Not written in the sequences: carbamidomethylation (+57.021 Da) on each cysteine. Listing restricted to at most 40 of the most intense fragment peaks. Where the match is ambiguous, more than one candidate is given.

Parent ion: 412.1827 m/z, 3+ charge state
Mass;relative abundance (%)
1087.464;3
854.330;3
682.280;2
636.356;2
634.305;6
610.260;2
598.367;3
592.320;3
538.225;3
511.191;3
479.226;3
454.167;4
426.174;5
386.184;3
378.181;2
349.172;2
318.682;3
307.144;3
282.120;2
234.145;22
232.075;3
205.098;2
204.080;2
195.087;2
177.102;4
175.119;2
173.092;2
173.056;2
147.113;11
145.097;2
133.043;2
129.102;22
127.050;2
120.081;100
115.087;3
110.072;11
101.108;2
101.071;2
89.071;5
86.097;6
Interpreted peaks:
m/z 147.113: y1
m/z 234.145: y2
m/z 349.172: y3
m/z 634.305: y6
m/z 386.184: y7 2+
m/z 1087.464: y11
m/z 205.098: b2
m/z 129.102: y1-H2O
m/z 177.102: a2
m/z 173.056: internal GD
m/z 195.087: internal GH
m/z 282.120: internal SGH
m/z 101.108: Imm-K
m/z 110.072: Imm-H
m/z 120.081: Imm-F
Suggested sequence: FGDSGHGVEDSK, probability 0.99
Error: +0.1 ppm
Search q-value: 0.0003
Source protein: Serum amyloid A1 (LOC102155886, A0A8P0T097)
Position in protein: 175-186
Precursor neutral mass: 1233.526 Da
Stretches of unproven order: D3-G5, G7-E9

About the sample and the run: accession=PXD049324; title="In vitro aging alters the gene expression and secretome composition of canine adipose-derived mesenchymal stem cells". Sample from Canis lupus familiaris. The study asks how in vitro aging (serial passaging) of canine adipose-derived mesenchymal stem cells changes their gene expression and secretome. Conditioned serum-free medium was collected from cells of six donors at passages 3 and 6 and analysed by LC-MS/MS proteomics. Sample details: strain: adipose-derived mesenchymal stem cells; material: secretome (conditioned culture medium); health: healthy donor; medium: serum-free DMEM low glucose, 48 h; extract: TCA/deoxycholate protein precipitation, trypsin digest. Proteins were subjected to digestion with trypsin. Instrument = Q Exactive Plus.